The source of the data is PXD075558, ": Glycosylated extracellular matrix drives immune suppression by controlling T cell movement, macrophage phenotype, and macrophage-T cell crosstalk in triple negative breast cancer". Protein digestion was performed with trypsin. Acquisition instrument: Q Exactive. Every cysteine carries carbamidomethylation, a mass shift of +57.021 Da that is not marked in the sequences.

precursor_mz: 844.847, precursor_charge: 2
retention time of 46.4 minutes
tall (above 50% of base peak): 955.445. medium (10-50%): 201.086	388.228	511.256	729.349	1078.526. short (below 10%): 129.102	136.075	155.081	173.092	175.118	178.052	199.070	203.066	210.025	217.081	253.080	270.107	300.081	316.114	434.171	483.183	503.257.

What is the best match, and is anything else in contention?
AEDSDSEPEPEDNVR
How sure: 99%

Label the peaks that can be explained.
173.09: a2
175.12: y1
199.07: internal-SE-H2O
201.09: b2
203.07: internal-DS
217.08: internal-SE
316.11: b3
388.23: y3
503.26: y4
729.35: y6
955.45: y8

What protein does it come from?
5'-3' exoribonuclease 2 (XRN2, Q9H0D6), residues 496 to 510.